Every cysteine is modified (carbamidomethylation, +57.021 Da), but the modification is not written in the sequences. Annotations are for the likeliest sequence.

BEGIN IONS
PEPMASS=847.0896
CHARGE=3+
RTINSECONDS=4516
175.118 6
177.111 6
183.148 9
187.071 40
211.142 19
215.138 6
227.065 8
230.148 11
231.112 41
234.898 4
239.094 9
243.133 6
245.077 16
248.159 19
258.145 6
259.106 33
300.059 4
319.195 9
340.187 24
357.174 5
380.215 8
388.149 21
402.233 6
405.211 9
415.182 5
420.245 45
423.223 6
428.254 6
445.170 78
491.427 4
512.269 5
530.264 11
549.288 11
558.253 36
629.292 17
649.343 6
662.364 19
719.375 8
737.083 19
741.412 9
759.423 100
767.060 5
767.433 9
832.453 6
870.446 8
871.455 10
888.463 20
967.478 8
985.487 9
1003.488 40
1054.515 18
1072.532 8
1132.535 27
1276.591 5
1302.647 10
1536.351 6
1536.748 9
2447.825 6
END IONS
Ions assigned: 248.159 y2+, 319.195 y3+, 420.245 y4+, 549.288 y5+, 662.364 y6+, 759.423 y7+, 380.215 y7++, 888.463 y8+, 1003.488 y9+, 1132.535 y10+, 1302.647 y12+, 1536.748 y14+, 230.148 y2-H2O+, 402.233 y4-H2O+, 741.412 y7-H2O+, 870.446 y8-H2O+, 259.106 b2-NH3+, 388.149 b3-NH3+, 445.170 b4-NH3+, 558.253 b5-NH3+, 629.292 b6-NH3+, 985.487 b9-NH3+, 1072.532 b10-NH3+, 183.148 int PL-CO, 187.071 int EG, 211.142 int PL, 215.138 int LE-CO, 227.065 int ED-H2O, 243.133 int LE, 245.077 int ED, 340.187 int EPL, 357.174 int GLAD, 405.211 int LSFG, 415.182 int GLED, 512.269 int PLETA, 871.455 y8-H2O+ iso1
Candidate peptides:
- QFEGLADKLSFGLEDEPLETATK with an M+1 precursor, 0.90
Elemental formula: C113H176N26O40
Taxon: Homo sapiens
Stretches of unproven order: Q1-L9, S10-F11, G12-L13, T22-K23

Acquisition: The analysed material came from Homo sapiens. Digitonin lysis or membrane solubilisation, anti-NOX4 co-immunoprecipitation on magnetic protein G beads, light/heavy samples combined, SDS-PAGE cut into 8 slices, in-gel trypsin digest; nanoLC C18, Q Exactive Plus, positive mode DDA Top10 HCD. Conditions of this sample: strain: HEK293; material: NOX4 co-immunoprecipitate from cell lysate; treatment: bait: anti-NOX4 antibody; mixed: NOX4 overexpressing versus control HEK293 cells; fraction: gel slice 05. The digestion used trypsin. The data were collected using HCD fragmentation.